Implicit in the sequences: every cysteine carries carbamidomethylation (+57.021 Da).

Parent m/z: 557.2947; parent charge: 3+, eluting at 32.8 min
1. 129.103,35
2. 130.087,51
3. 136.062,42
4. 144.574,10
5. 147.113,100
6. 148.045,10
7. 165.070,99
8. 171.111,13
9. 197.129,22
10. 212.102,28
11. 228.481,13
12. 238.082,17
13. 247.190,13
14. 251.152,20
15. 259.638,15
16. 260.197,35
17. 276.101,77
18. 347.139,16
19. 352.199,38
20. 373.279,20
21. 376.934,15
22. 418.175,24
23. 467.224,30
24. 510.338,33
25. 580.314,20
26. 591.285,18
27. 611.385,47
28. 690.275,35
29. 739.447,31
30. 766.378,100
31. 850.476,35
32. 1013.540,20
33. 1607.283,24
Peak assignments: 147.113 y(1) | 260.197 y(2) | 373.279 y(3) | 510.338 y(4) | 611.385 y(5) | 739.447 y(6) | 276.101 b(2) | 347.139 b(3) | 418.175 b(4) | 690.275 b(7) | 129.103 y(1)-18 | 130.087 y(1)-17 | 850.476 y(7)-17 | 212.102 b(2)-64 | 251.152 int(HL) | 352.199 int(THL)
First choice: M(+15.99)QAASGQLQQTHLLK, 99%
Modified residues: oxidation on M1
Chemical formula: C70H120N22O23S
Share of listed intensity explained: 57%
Backbone bonds with an ion: 10 of 14
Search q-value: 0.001
Order not shown by the fragments: M1-Q2, S5-Q7, L8-Q9

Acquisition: Runs appear to be phosphoproteomic analyses (HAMMOC phosphopeptide enrichment) of Klebsiella pneumoniae and a magA-related sample. The protease here was trypsin.